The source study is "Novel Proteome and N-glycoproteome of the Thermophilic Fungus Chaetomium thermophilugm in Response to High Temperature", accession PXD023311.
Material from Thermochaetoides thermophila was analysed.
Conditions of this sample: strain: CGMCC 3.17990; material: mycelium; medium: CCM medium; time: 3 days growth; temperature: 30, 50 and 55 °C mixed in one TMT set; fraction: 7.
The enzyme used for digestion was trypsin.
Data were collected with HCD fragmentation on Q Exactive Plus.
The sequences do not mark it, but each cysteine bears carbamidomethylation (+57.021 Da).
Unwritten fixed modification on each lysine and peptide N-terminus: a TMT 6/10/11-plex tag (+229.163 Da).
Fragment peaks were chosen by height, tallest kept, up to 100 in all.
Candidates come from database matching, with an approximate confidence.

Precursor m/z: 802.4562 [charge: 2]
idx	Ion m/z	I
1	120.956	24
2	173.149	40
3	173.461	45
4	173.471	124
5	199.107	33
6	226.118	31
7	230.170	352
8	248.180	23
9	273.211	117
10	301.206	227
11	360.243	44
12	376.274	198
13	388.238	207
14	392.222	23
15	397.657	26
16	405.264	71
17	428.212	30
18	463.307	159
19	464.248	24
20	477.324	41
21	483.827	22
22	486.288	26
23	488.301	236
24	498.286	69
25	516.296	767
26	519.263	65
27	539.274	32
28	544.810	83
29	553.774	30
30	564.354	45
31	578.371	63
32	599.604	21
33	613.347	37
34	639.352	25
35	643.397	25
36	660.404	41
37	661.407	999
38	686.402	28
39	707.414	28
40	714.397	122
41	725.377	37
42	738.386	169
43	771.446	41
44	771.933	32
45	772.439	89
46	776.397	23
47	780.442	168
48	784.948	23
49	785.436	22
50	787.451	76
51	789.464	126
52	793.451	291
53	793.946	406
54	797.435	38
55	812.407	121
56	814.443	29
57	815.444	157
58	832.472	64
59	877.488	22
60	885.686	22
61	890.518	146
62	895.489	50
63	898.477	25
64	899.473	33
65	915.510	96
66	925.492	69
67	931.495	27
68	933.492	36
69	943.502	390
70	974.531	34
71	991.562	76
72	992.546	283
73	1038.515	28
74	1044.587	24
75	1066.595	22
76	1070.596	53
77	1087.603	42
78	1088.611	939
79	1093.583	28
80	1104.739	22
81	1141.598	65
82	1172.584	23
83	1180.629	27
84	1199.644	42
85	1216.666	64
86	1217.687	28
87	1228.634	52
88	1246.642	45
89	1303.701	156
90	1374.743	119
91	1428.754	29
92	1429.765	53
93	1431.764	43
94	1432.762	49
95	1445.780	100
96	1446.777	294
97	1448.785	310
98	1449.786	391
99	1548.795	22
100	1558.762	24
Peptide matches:
* ASQPTTQPTSK	0.99
Modifications: only the fixed ones
Chemical formula: C63[13C]8H120N16[15N]2O23
Calculated monoisotopic mass: 1602.8983 Da
Error: -0.3 ppm
Intensity explained: 66%
Cleavages seen: 10 of 10
Protein: mRNA decay factor PAT1 domain-containing protein (CTHT_0037140, G0S7Q2)
Position in protein: 101-111
Organism: Chaetomium thermophilum
Order taken from the database: none
Identified fragments: 661.407 y4 | 1088.611 y8 | 516.296 b3 | 793.946 precursor-NH3++ | 943.502 b7 | 230.170 tag ion | 793.451 precursor-H2O++ | 488.301 a3 | 301.206 b1 | 388.238 b2 | 376.274 y1 | 463.307 y2 | 815.444 b6 | 1303.701 y10 | 890.518 y6 | 789.464 y5 | 714.397 b5 | 273.211 a1 | 915.510 a7 | 772.439 y5-NH3 | 544.810 y8++ | 787.451 a6 | 991.562 y7 | 498.286 b3-H2O | 925.492 b7-H2O | 1141.598 b9 | 1216.666 y9 | 1070.596 y8-H2O | 1228.634 b10 | 564.354 y3 | 360.243 a2 | 1199.644 y9-NH3 | 797.435 b6-H2O | 613.347 b4 | 974.531 y7-NH3 | 199.107 int(PT) | 226.118 int(QP) | 428.212 int(QPTT) | 686.402 a5 | 643.397 y4-H2O